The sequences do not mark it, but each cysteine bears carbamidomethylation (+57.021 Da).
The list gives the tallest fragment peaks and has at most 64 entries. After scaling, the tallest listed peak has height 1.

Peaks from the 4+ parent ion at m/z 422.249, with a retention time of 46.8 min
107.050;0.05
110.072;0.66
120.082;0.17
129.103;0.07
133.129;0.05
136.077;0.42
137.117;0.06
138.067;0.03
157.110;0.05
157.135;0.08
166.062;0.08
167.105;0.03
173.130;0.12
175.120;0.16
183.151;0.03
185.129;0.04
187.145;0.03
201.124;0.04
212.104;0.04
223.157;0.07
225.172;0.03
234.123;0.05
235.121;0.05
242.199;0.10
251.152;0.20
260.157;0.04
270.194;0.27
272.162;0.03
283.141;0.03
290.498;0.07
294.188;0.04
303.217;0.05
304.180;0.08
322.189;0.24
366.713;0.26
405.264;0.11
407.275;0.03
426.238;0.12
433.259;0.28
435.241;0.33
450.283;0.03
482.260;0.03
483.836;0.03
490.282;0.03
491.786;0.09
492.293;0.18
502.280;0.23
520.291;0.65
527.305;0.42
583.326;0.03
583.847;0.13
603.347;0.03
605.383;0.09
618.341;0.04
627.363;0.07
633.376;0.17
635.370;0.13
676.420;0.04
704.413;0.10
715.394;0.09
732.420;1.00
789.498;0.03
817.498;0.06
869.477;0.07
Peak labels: immonium H (110.072), immonium F (120.082), immonium Y (136.077), y1-H2O (157.110), int. LA-CO (157.135), int. SL-CO (173.130), y1 (175.120), int. LA (185.129), int. SL (201.124), int. PN (212.104), int. LH-CO (223.157), int. HP (235.121), a2 (242.199), int. LH (251.152), b2 (270.194), int. SLA (272.162), int. PNA (283.141), y7+++ (290.498), y2 (303.217), int. ALH (322.189), y6++ (366.713), a3 (405.264), b3 (433.259), y7++ (435.241), y3 (450.283), y8++ (491.786), a4 (492.293), b4-H2O (502.280), b4 (520.291), y9++ (527.305), b10++ (583.326), y10++ (583.847), a5 (605.383), y5-NH3 (618.341), y11++ (627.363), b5 (633.376), y5 (635.370), a6 (676.420), b6 (704.413), y6-NH3 (715.394), y6 (732.420), a7 (789.498), b7 (817.498), y7 (869.477)
Candidate peptides:
  RLYSLALHPNAFKR, high
Monoisotopic mass: 1684.9525 Da; Backbone bonds with an ion: 12 of 13; Source protein: DNA-dependent protein kinase catalytic subunit (PRKDC, P78527); Location: 1062-1075; Measured neutral mass: 1684.967 Da

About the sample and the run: Organism(s): Homo sapiens. Sample details: extract: whole proteome; method: triplex SILAC (light/medium/heavy), basic reversed-phase fractionation, Q Exactive; silac mix: light DMSO, medium lenalidomide 1 uM, heavy lenalidomide 10 uM; fraction: 24. Proteins were cut into peptides with trypsin. Fragmentation technique: HCD.